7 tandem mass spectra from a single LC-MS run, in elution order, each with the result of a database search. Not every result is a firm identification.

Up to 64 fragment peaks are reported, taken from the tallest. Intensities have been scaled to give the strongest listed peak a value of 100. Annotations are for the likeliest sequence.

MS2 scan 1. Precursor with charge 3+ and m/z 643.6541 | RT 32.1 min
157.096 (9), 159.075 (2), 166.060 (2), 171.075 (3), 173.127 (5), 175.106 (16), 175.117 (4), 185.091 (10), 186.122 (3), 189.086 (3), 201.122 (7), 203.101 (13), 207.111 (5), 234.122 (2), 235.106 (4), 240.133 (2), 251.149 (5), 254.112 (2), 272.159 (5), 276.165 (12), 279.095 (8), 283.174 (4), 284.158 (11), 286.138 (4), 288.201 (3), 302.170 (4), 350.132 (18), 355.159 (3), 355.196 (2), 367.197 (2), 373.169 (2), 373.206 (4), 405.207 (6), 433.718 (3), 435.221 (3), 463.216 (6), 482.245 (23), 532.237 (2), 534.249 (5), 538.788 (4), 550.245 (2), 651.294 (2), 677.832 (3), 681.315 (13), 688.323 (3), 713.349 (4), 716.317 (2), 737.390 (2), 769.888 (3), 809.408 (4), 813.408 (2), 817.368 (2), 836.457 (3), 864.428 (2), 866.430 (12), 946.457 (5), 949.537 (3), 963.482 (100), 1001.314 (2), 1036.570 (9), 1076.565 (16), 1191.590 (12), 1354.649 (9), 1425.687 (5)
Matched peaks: 175.12 is y1 | 276.17 is y2 | 405.21 is y3 | 534.25 is y4 | 681.32 is y5 | 809.41 is y6 | 866.43 is y7 | 433.72 is y7++ | 963.48 is y8 | 482.25 is y8++ | 1076.57 is y9 | 538.79 is y9++ | 1191.59 is y10 | 1354.65 is y11 | 677.83 is y11++ | 1425.69 is y12 | 713.35 is y12++ | 769.89 is y13++ | 813.41 is y14++ | 203.10 is b2 | 946.46 is y8-NH3 | 185.09 is b2-H2O | 286.14 is b3-H2O | 373.17 is b4-H2O | 175.11 is a2 | 171.08 is int TS-H2O | 173.13 is int SL-CO | 186.12 is int GK | 189.09 is int TS | 201.12 is int SL | 207.11 is int AY-CO | 235.11 is int AY | 272.16 is int SLA | 279.10 is int YD | 283.17 is int PGK | 284.16 is int TSL-H2O | 302.17 is int TSL | 350.13 is int AYD | 373.21 is int TSLA | 435.22 is int SLAY | 463.22 is int LAYD | 688.32 is int PGKFEE
What it could be:
- TTTSLAYDIPGKFEETR [99%]
Share of listed intensity explained: 86%
Bonds covered: 15 of 16

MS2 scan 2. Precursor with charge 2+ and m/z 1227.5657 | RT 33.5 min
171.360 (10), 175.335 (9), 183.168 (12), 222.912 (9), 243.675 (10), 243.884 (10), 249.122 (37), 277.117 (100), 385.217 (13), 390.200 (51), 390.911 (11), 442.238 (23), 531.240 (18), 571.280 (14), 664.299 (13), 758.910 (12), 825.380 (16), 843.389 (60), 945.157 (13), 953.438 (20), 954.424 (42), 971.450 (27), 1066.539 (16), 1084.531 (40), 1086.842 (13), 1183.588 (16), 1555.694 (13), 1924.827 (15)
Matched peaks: 385.22 is y3 | 442.24 is y4 | 571.28 is y5 | 843.39 is y8 | 971.45 is y9 | 1084.53 is y10 | 277.12 is b2 | 390.20 is b3 | 825.38 is y8-H2O | 953.44 is y9-H2O | 954.42 is y9-NH3 | 249.12 is a2
What it could be:
- FELFTSSSEENVIQGSQEGHTK [90%]
Share of listed intensity explained: 69%
Bonds covered: 8 of 21

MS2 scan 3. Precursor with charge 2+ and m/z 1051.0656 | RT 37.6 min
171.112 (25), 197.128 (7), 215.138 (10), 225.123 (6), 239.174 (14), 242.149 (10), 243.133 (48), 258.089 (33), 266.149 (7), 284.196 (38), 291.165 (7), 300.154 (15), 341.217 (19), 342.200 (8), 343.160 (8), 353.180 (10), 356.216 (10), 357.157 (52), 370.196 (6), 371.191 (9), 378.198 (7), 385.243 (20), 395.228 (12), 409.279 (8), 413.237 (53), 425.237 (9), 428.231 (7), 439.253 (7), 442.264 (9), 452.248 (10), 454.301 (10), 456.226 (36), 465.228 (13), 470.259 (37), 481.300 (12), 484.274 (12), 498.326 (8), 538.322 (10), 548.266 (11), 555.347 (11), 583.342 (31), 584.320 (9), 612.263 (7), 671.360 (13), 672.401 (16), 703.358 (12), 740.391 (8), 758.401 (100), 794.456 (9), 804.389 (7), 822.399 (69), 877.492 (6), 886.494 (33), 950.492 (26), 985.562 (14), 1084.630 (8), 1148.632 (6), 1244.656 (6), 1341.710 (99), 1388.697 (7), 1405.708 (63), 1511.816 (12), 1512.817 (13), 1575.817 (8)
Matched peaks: 291.17 is y3 | 378.20 is y4 | 465.23 is y5 | 612.26 is y6 | 822.40 is y8 | 950.49 is y9 | 1148.63 is y11 | 1405.71 is y13 | 703.36 is y13++ | 1575.82 is y15 | 171.11 is b2 | 284.20 is b3 | 413.24 is b4 | 583.34 is b6 | 548.27 is y6-CH4SO | 758.40 is y8-CH4SO | 804.39 is y8-H2O | 886.49 is y9-CH4SO | 985.56 is y10-CH4SO | 1084.63 is y11-CH4SO | 1244.66 is y12-CH4SO | 1341.71 is y13-CH4SO | 1388.70 is y13-NH3 | 671.36 is y13-CH4SO++ | 1511.82 is y15-CH4SO | 395.23 is b4-H2O | 385.24 is a4 | 555.35 is a6 | 300.15 is int EIG | 342.20 is int VLE | 356.22 is int LEI | 357.16 is int PC[Carbamidomethyl]V | 456.23 is int PC[Carbamidomethyl]VV | 584.32 is int PC[Carbamidomethyl]VVK | 1512.82 is y15-CH4SO isotope
What it could be:
- AVLEIGIPC[Carbamidomethyl]VVKPLM[Oxidation]SSSGK [99%]
Share of listed intensity explained: 70%
Bonds covered: 13 of 19

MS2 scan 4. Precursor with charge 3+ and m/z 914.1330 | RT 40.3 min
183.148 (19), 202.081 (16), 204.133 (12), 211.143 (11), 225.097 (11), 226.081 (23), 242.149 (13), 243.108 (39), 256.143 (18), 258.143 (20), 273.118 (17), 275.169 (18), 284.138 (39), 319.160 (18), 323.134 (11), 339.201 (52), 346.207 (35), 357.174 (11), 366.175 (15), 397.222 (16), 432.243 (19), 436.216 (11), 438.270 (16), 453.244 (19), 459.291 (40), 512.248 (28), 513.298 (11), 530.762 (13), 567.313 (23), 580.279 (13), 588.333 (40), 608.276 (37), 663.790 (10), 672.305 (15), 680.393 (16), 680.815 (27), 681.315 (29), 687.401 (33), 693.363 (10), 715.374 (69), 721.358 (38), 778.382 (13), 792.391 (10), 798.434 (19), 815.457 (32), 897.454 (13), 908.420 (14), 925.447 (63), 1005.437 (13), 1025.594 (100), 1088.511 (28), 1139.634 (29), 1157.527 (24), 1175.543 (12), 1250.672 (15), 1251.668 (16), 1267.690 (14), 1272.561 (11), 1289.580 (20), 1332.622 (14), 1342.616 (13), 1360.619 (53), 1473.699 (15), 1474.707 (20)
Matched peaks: 275.17 is y2 | 346.21 is y3 | 459.29 is y4 | 588.33 is y5 | 687.40 is y6 | 815.46 is y7 | 1025.59 is y9 | 513.30 is y9++ | 1139.63 is y10 | 1267.69 is y11 | 243.11 is b2 | 608.28 is b5 | 721.36 is b6 | 778.38 is b7 | 925.45 is b8 | 1088.51 is b9 | 1175.54 is b10 | 1289.58 is b11 | 1360.62 is b12 | 680.82 is b12++ | 1473.70 is b13 | 258.14 is y2-NH3 | 798.43 is y7-NH3 | 1250.67 is y11-NH3 | 225.10 is b2-H2O | 226.08 is b2-NH3 | 908.42 is b8-NH3 | 1157.53 is b10-H2O | 1272.56 is b11-NH3 | 1342.62 is b12-H2O | 672.31 is b12-NH3++ | 580.28 is a5 | 693.36 is a6 | 897.45 is a8 | 1332.62 is a12 | 183.15 is int PL-CO | 202.08 is int SN | 211.14 is int PL | 242.15 is int QL | 273.12 is int SNA | 339.20 is int PLQ | 357.17 is int QLD | 366.18 is int LDH | 438.27 is int PLQV | 453.24 is int IQNP | 567.31 is int PLQVE | 680.39 is int PLQVEL | 681.32 is b12++ isotope | 1251.67 is y11-NH3 isotope | 1474.71 is b13 isotope
What it could be:
- NQLDHLGFYSNAIQNPLQVELAQK [99%]
Share of listed intensity explained: 81%
Bonds covered: 18 of 23

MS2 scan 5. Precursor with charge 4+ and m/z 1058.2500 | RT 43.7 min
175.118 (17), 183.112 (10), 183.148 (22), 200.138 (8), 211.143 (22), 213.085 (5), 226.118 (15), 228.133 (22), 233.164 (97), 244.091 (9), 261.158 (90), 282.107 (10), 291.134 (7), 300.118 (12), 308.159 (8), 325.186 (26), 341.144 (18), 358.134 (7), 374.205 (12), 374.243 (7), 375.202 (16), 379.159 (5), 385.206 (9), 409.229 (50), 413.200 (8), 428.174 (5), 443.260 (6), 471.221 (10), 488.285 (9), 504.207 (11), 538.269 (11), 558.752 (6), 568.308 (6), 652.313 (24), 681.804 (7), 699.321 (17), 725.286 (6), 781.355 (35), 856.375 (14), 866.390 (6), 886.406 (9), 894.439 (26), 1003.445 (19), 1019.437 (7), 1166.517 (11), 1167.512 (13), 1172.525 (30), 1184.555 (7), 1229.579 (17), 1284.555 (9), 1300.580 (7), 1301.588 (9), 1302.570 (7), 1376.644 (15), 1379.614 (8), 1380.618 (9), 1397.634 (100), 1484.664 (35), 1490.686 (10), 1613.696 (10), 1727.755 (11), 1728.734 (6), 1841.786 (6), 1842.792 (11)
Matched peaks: 175.12 is y1 | 409.23 is y3 | 538.27 is y4 | 652.31 is y5 | 781.36 is y6 | 894.44 is y7 | 1172.53 is y9 | 1300.58 is y10 | 1397.63 is y11 | 699.32 is y11++ | 1484.66 is y12 | 1613.70 is y13 | 1727.76 is y14 | 1841.79 is y15 | 261.16 is b2 | 374.24 is b3 | 488.29 is b4 | 1379.61 is y11-H2O | 1380.62 is y11-NH3 | 568.31 is b5-NH3 | 233.16 is a2 | 183.15 is int PI-CO | 200.14 is int IN-CO | 211.14 is int PI | 213.09 is int PD | 226.12 is int PQ | 228.13 is int IN | 244.09 is int NE | 282.11 is int PDS-H2O | 300.12 is int PDS | 325.19 is int INP | 341.14 is int PQD | 358.13 is int NNE | 374.21 is int PIY | 375.20 is int FIN | 413.20 is int PDSI | 428.17 is int NESP | 471.22 is int LNNE | 504.21 is int PQDY | 1301.59 is y10 isotope | 1842.79 is y15 isotope
What it could be:
- IFINPIYPDYHTELFPDSILNNESPQDYIENEPHR [90%]
Share of listed intensity explained: 80%
Bonds covered: 16 of 34

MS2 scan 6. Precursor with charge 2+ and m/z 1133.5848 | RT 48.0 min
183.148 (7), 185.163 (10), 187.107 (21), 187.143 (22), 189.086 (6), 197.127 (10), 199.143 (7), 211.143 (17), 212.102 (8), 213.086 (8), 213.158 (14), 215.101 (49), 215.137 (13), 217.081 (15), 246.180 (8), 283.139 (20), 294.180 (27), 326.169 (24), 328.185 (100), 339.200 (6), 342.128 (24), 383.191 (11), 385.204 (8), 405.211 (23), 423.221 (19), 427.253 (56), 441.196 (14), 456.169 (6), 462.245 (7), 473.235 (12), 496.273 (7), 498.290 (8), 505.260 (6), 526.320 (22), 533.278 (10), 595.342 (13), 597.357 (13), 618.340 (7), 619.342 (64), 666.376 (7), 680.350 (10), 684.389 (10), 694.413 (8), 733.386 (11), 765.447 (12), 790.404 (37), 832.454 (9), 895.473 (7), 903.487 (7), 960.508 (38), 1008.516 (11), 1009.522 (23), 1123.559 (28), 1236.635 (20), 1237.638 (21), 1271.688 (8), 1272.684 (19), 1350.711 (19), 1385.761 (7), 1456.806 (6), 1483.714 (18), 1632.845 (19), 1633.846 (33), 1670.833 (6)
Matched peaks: 294.18 is y2 | 423.22 is y3 | 619.34 is y5 | 733.39 is y6 | 790.40 is y7 | 903.49 is y8 | 960.51 is y9 | 1483.71 is y13 | 215.10 is b2 | 328.19 is b3 | 427.25 is b4 | 526.32 is b5 | 597.36 is b6 | 684.39 is b7 | 405.21 is y3-H2O | 505.26 is y4-NH3 | 666.38 is b7-H2O | 765.45 is b8-H2O | 187.11 is a2 | 185.16 is int VL-CO | 197.13 is int PV | 199.14 is int VV | 212.10 is int NP | 213.16 is int VL | 326.17 is int PVE | 473.24 is int PVEF
What it could be:
- DVLVVASVSC[Carbamidomethyl]LYGIGNPVEFK [99%]
Share of listed intensity explained: 56%
Bonds covered: 14 of 20

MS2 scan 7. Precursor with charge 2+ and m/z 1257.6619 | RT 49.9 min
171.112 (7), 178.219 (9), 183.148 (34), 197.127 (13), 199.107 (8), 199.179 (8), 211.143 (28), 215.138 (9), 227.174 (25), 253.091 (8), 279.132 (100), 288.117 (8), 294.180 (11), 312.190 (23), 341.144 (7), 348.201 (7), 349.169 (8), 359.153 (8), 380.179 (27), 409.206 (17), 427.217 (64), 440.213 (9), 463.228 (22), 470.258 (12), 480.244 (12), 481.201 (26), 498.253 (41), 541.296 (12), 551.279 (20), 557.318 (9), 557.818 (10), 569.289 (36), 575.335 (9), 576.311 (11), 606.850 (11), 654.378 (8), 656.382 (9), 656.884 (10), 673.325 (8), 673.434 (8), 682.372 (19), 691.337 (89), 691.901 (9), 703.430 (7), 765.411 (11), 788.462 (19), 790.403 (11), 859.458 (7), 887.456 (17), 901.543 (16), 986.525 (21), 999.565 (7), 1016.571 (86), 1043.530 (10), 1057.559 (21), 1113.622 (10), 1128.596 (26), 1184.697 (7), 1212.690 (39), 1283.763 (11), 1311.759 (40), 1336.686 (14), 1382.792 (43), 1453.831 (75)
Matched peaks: 349.17 is y3 | 575.34 is y5 | 703.43 is y6 | 1336.69 is y11
What it could be:
- VIPINDNGELIIEEFDKLLSDK [60%]
- none of these [40%]

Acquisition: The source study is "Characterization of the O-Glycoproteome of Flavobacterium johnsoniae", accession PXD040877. The material is from Flavobacterium johnsoniae UW101. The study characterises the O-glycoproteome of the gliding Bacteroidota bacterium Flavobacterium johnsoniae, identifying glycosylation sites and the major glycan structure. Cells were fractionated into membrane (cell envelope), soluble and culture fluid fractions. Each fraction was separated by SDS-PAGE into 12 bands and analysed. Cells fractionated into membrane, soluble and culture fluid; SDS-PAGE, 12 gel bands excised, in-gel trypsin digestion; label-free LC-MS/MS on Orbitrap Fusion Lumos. Recorded for this sample: strain: UW101; material: soluble fraction; extract: SDS-PAGE gel bands, trypsin digest. The peptides result from digestion with trypsin. Data acquired on Orbitrap Fusion Lumos.